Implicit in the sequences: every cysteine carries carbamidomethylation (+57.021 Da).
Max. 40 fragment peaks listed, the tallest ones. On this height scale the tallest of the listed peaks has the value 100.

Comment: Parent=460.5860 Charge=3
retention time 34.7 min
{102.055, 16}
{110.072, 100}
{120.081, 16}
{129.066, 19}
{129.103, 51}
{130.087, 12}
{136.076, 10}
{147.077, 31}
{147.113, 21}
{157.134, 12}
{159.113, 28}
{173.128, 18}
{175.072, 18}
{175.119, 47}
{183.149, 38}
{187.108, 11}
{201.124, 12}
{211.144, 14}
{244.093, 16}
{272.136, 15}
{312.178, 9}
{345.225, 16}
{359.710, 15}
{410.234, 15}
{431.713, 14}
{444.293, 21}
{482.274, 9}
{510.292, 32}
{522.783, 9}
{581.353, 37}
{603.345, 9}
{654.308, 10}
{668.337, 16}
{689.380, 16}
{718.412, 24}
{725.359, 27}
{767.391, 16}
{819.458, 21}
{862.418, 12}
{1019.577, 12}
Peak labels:
mz,ion
110.072,H immonium
147.077,a2
159.113,int. SV-CO
173.128,int. SL-CO
175.072,b2
175.119,y1
187.108,int. SV
201.124,int. SL
244.093,b3-H2O
345.225,y3
359.710,y6²⁺
410.234,y7²⁺
444.293,y4
510.292,y9²⁺
581.353,y5
603.345,y11²⁺
718.412,y6
819.458,y7
1019.577,y9
ID: SSSVSLTHHVGLR
How sure: 99%
Lower-ranked matches: nothing close
Modifications: none | Theoretical neutral mass: 1378.7317 Da | Backbone bonds with an ion: 8 of 12 | From protein: cGMP-inhibited 3',5'-cyclic phosphodiesterase 3B (PDE3B, Q13370) | Observed mass: 1378.736 Da

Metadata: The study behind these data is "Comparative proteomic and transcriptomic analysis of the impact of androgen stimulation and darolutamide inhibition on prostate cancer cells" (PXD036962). Organism(s): Homo sapiens. Sample details: strain: VCaP; material: prostate cancer cell line. Protease for the digest: trypsin. The fragmentation method was HCD, and the measurements were made on Q Exactive Plus.